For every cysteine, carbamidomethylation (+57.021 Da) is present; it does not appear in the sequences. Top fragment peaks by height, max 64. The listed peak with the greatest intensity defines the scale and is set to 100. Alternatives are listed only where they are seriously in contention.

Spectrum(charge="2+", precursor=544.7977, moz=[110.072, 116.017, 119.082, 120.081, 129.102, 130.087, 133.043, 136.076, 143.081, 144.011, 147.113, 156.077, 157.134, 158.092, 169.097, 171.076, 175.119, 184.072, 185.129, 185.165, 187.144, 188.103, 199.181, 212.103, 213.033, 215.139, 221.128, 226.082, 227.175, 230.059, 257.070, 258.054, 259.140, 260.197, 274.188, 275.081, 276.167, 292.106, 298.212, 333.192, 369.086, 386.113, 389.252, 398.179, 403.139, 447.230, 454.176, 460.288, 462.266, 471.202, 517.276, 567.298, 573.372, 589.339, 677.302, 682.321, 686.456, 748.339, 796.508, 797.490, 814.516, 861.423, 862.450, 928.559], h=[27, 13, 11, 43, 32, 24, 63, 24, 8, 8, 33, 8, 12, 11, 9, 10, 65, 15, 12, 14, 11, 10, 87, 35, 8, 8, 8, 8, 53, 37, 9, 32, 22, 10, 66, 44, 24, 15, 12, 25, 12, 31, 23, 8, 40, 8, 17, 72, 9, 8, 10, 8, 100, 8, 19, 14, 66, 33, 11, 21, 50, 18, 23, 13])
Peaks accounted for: {"175.119": "y_1 +R", "276.167": "y_2 +T", "389.252": "y_3 +I", "460.288": "y_4 +A", "573.372": "y_5 +L", "686.456": "y_6 +L", "814.516": "y_7 +Q", "928.559": "y_8 +N", "275.081": "b_2 +CN", "403.139": "b_3 +Q", "158.092": "y_1-NH3", "259.140": "y_2-NH3", "796.508": "y_7-H2O", "797.490": "y_7-NH3", "257.070": "b_2-H2O", "258.054": "b_2-NH3", "386.113": "b_3-NH3", "133.043": "a_1", "157.134": "internal LA-CO", "185.129": "internal LA", "187.144": "internal IT-CO", "199.181": "internal LL-CO", "215.139": "internal IT", "227.175": "internal LL", "298.212": "internal LLA"}
First choice: CNQLLAITR - secure, 99%
Modifications: only the fixed ones
Elemental formula: C45H81N15O14S
Calculated mass: 1087.5808 Da
Error: +0.0 ppm
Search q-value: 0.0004
Observed mass: 1087.581 Da
Stretches of unproven order: none

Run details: The study covers Spodoptera frugiperda and Trichoplusia ni. Sample details: strain: Sf21; material: cells; extract: tryptic peptides, high pH reversed-phase prefractionated; method: MaxQuant Andromeda peak list, HCD FTMS. Enzyme used for proteolysis: trypsin. Multiply charged fragments may be listed at their singly charged m/z, since the data were charge-deconvoluted.